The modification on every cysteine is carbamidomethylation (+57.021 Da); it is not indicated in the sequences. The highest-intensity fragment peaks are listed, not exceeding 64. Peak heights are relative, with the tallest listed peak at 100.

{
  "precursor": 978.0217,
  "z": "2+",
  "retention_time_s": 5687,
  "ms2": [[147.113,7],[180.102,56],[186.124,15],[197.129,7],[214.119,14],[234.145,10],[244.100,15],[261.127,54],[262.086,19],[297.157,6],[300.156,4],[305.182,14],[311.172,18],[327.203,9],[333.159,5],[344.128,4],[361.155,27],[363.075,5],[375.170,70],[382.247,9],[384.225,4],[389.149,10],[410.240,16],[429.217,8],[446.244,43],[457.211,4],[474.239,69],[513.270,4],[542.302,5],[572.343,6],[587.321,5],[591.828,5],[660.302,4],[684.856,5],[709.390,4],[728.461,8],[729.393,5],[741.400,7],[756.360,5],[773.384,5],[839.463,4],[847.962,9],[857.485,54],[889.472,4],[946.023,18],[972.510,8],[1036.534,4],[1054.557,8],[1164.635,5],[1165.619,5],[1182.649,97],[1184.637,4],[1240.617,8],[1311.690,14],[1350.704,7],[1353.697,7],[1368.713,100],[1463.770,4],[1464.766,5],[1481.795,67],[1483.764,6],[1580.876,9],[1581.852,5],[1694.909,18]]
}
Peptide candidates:
- IM[+15.9949]NVIGEPIDERGPIASK [0.99]
Modified residues: oxidation on M2 | Molecular formula: C84H143N23O28S | Calculated mass: 1954.0194 Da | Precursor error: +4.8 ppm | Explained intensity: 81% | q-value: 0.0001 | Order not fixed by the main ion series: I1-M2, P8-I9, E11-R12, G13-I15
Peak labels: 147.113 = y1; 186.124 = internal-NV-CO; 197.129 = b2-CH4SO; 214.119 = internal-NV; 234.145 = y2; 261.127 = b2; 262.086 = internal-M[+15.9949]N; 300.156 = internal-IGE; 305.182 = y3; 311.172 = b3-CH4SO; 327.203 = internal-NVI; 361.155 = internal-M[+15.9949]NV; 375.170 = b3; 384.225 = internal-NVIG; 410.240 = b4-CH4SO; 446.244 = a4; 457.211 = b4-NH3; 474.239 = b4; 572.343 = y6; 587.321 = b5; 591.828 = y11^2; 684.856 = y13^2; 709.390 = b7-CH4SO; 741.400 = y14^2; 756.360 = b7-NH3; 773.384 = b7; 847.962 = y16^2; 857.485 = y8; 946.023 = precursor-CH4SO^2; 972.510 = y9; 1164.635 = y11-H2O; 1165.619 = y11-NH3; 1182.649 = y11; 1311.690 = y12; 1350.704 = y13-H2O; 1368.713 = y13; 1464.766 = y14-NH3; 1481.795 = y14; 1580.876 = y15; 1694.909 = y16

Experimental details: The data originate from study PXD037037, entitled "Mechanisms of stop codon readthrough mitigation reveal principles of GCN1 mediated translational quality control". Organisms in this study: Caenorhabditis elegans and Homo sapiens. Digested with trypsin. Fragmentation was carried out by HCD, with Q Exactive HF as the instrument.